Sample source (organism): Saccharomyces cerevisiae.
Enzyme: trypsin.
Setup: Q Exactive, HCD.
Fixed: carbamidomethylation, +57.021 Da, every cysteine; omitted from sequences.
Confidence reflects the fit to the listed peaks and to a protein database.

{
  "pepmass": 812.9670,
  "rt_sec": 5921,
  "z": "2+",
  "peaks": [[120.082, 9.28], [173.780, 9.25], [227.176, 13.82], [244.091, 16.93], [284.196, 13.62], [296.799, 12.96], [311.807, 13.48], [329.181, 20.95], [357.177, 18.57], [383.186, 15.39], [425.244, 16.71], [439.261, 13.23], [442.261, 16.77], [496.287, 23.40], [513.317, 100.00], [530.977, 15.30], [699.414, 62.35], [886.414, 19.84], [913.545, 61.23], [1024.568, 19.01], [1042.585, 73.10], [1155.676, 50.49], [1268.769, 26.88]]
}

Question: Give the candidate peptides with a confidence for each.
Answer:
- ADGILLETISVPQIR - 99%

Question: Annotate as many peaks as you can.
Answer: 513.317 = y4, 699.414 = y6, 913.545 = y8, 1042.585 = y9, 1155.676 = y10, 1268.769 = y11, 244.091 = b3, 357.177 = b4, 496.287 = y4-NH3, 1024.568 = y9-H2O, 329.181 = a4, 227.176 = int(IL), 284.196 = int(GIL)

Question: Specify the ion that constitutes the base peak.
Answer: The identity of the m/z 513.317 peak is y4: the last 4 residues (PQIR), charge 1+.

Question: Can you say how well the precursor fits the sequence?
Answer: Calculated m/z 812.9671 implies an error of -0.1 ppm.